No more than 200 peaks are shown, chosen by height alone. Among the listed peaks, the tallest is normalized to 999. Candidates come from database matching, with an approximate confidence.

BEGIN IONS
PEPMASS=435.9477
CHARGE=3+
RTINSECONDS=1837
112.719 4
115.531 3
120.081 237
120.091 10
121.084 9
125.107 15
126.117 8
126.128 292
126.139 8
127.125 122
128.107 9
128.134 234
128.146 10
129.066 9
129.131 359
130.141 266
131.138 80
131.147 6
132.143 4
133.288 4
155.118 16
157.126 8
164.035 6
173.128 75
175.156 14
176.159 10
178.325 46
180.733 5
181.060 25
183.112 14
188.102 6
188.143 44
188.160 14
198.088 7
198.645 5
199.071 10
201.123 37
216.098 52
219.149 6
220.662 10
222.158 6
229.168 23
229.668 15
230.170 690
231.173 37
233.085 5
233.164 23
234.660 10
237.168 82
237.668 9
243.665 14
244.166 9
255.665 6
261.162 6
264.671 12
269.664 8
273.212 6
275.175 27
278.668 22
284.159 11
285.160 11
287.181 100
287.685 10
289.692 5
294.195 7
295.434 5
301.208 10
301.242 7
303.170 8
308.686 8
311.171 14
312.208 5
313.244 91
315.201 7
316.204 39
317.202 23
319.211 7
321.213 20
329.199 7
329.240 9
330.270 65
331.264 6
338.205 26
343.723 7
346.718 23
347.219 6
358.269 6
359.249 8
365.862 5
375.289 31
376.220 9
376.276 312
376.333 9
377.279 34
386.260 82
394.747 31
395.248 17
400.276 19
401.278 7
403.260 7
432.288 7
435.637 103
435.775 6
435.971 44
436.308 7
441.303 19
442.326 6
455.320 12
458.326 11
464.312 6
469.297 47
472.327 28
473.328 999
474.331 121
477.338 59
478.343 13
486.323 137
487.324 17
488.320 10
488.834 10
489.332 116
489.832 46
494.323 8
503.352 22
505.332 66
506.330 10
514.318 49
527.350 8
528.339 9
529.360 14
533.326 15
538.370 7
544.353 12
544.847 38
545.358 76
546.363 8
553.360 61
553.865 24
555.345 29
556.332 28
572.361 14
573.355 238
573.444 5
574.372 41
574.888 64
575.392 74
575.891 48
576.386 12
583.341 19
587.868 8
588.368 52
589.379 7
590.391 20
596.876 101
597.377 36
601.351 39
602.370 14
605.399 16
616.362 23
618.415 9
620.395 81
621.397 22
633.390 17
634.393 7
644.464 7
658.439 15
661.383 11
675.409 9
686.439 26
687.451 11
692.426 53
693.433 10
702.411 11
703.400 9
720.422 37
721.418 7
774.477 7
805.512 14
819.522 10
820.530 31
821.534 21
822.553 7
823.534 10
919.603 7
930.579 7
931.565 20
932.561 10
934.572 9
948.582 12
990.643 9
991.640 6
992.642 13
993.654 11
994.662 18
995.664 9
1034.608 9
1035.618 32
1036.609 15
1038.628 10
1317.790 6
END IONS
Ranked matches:
  LSQK[TMT6plex]FPK[TMT6plex] [0.99]
PTMs: a TMT 6/10/11-plex tag on K4 and a TMT 6/10/11-plex tag on K7 | Mass error: -0.7 ppm | Explained intensity: 67% | Bond coverage: 6 of 6 | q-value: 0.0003 | Order not fixed by the main ion series: none
Peak annotations: 376.276 [y(1)] | 473.328 [y(2)] | 237.168 [y(2)²⁺] | 620.395 [y(3)] | 489.332 [y(4)²⁺] | 553.360 [y(5)²⁺] | 596.876 [y(6)²⁺] | 201.123 [b(2)] | 686.439 [b(4)] | 343.723 [b(4)²⁺] | 359.249 [y(1)-NH3] | 455.320 [y(2)-H2O] | 544.847 [y(5)-NH3²⁺] | 587.868 [y(6)-H2O²⁺] | 588.368 [y(6)-NH3²⁺] | 183.112 [b(2)-H2O] | 311.171 [b(3)-H2O] | 173.128 [a(2)] | 188.102 [int SQ-CO] | 198.088 [int SQ-H2O] | 216.098 [int SQ] | 458.326 [int QK[TMT6plex]-CO] | 477.338 [int K[TMT6plex]F-CO] | 486.323 [int QK[TMT6plex]] | 505.332 [int K[TMT6plex]F] | 555.345 [int SQK[TMT6plex]-H2O] | 573.355 [int SQK[TMT6plex]] | 633.390 [int QK[TMT6plex]F] | 720.422 [int SQK[TMT6plex]F] | 120.081 [F immonium] | 230.170 [intact tag] | 126.117 [reporter] | 126.128 [reporter] | 127.125 [reporter] | 128.134 [reporter] | 129.131 [reporter] | 130.141 [reporter] | 131.138 [reporter] | 131.147 [reporter] | 121.084 [F immonium iso1] | 132.143 [reporter iso1] | 231.173 [intact tag iso1] | 237.668 [y(2)²⁺ iso1] | 377.279 [y(1) iso1] | 474.331 [y(2) iso1] | 478.343 [int K[TMT6plex]F-CO iso1] | 487.324 [int QK[TMT6plex] iso1] | 489.832 [y(4)²⁺ iso1] | 553.865 [y(5)²⁺ iso1] | 597.377 [y(6)²⁺ iso1] | 621.397 [y(3) iso1] | 634.393 [int QK[TMT6plex]F iso1]

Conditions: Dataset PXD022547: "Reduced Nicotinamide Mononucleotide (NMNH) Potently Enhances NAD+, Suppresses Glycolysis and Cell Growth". The sample originates from Homo sapiens. Conditions of this sample: material: cultured cells. The protease used was trypsin. Data were collected with HCD fragmentation on Orbitrap Fusion Lumos.